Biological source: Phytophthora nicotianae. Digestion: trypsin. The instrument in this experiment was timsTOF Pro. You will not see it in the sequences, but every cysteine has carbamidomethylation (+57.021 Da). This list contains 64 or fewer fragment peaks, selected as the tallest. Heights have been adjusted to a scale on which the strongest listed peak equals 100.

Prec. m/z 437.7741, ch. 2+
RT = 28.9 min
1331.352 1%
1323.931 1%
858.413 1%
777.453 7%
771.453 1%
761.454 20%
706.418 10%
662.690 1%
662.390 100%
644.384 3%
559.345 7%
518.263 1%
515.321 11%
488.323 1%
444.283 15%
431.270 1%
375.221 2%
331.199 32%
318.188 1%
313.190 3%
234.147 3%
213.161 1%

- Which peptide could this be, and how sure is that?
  {"LVFALPSK": "99%"}

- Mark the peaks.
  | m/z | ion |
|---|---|
| 234.147 | y2 |
| 331.199 | y3 |
| 444.283 | y4 |
| 515.321 | y5 |
| 662.390 | y6 |
| 761.454 | y7 |
| 213.161 | b2 |
| 431.270 | b4 |
| 313.190 | y3-18 |
| 644.384 | y6-18 |